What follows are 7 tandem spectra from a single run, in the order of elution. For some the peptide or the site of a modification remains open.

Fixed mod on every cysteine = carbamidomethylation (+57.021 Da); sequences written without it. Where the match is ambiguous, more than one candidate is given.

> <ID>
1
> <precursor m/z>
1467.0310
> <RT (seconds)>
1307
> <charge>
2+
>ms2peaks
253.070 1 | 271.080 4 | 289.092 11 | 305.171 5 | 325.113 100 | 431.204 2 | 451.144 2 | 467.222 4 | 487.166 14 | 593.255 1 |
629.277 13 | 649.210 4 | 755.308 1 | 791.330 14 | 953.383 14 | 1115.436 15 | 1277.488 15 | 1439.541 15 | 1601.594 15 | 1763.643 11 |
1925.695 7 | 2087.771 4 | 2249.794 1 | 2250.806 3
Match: unknown

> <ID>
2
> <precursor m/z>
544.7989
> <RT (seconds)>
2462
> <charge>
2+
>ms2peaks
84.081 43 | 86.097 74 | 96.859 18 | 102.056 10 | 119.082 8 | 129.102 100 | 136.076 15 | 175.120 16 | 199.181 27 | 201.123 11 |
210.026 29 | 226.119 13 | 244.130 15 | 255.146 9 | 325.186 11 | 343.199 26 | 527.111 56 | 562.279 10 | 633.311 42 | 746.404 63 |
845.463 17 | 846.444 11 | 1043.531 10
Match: DKVIANAAMR
Estimated confidence: probable
Peak assignments:
84.081: imm K-NH3
86.097: imm L/I
175.120: y1
226.119: b2-H2O
244.130: b2
325.186: b3-H2O
343.199: b3
562.279: y5
633.311: y6
746.404: y7
845.463: y8

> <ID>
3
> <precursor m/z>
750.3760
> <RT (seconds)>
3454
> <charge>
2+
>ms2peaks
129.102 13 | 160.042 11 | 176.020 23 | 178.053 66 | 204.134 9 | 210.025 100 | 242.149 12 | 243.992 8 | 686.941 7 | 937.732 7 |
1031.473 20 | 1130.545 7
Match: AGLQVDNGANEQVGK
Estimated confidence: probable
Peak assignments:
129.102: y1-H2O
204.134: y2
242.149: b3
1031.473: y10
1130.545: y11

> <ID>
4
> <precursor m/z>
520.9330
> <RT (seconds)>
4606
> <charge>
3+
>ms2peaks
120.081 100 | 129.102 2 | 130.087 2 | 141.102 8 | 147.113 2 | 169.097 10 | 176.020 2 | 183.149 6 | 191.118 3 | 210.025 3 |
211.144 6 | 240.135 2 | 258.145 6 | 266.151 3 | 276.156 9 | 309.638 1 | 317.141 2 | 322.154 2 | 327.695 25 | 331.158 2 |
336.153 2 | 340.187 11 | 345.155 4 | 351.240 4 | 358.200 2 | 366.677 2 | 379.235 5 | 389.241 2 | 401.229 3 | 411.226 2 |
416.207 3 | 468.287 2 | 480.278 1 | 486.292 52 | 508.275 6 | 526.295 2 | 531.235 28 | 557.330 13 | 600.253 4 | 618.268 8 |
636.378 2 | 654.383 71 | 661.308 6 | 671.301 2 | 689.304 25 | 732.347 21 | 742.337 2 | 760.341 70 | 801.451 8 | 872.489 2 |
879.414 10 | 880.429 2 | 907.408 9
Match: no confident match

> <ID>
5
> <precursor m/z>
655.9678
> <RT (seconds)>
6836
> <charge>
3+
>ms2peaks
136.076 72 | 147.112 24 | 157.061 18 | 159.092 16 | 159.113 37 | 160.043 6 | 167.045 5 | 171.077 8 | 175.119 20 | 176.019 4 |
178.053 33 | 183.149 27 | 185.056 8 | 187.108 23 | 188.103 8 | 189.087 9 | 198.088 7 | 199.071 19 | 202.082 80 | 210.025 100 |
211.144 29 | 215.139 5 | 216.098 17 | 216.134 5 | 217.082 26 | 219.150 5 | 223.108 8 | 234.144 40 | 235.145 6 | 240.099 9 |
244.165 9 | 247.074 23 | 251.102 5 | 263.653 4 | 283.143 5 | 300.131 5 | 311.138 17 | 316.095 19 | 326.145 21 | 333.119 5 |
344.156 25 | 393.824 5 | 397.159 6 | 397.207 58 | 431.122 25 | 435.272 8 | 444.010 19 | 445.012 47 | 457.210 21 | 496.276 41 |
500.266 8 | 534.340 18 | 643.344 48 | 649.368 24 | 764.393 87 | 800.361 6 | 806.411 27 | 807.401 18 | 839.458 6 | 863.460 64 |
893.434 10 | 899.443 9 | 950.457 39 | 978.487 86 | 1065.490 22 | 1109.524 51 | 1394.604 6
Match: unassigned

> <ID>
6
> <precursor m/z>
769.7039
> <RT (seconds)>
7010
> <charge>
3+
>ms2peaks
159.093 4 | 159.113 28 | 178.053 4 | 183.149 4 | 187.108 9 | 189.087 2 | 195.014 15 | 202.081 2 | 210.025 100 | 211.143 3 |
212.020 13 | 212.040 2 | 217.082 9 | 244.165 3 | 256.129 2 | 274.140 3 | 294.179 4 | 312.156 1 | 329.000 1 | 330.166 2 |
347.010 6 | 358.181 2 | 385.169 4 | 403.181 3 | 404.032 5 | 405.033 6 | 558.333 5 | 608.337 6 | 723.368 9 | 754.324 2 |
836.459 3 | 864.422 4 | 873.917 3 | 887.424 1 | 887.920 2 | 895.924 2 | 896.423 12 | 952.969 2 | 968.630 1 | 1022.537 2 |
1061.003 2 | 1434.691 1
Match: none found

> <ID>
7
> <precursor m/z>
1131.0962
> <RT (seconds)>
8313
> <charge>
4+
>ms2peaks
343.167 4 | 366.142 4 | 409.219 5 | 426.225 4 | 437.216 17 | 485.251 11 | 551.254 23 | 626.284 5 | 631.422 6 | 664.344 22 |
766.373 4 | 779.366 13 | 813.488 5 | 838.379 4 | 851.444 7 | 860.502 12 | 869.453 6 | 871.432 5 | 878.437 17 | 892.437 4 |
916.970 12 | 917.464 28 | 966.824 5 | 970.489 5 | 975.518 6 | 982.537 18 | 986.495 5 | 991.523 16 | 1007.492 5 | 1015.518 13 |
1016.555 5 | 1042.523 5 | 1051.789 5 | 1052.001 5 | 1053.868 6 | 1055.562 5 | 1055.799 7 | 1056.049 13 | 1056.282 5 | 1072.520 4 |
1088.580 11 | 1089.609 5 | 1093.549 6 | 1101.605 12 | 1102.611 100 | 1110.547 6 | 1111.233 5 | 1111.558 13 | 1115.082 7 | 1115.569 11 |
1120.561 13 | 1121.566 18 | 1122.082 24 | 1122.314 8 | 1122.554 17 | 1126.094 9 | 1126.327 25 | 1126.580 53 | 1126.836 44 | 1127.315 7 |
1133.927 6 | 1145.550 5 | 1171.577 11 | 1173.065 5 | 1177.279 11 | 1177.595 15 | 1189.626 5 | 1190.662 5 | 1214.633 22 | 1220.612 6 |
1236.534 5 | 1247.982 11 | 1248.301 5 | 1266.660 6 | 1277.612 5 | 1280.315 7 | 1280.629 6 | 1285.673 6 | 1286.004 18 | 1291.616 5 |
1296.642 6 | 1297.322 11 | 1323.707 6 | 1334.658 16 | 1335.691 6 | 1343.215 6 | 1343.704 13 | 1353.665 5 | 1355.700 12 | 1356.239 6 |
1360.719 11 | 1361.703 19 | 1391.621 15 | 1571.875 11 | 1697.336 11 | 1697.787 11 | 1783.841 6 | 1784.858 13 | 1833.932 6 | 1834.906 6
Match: unknown

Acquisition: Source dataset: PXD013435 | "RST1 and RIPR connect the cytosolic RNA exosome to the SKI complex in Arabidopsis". The sample was obtained from Arabidopsis thaliana. Co-immunoprecipitation proteomics in Arabidopsis flower buds to identify partners of the cytosolic RNA exosome. GFP-tagged RST1, RIPR, RRP41, RRP45B/CER7 and RRP45A were used as baits, compared with control IPs (wild type or free GFP with anti-GFP antibodies, and anti-HA IPs). Sample conditions: strain: Col-0; material: flower buds. For digestion, trypsin was used. These spectra were measured on Q Exactive.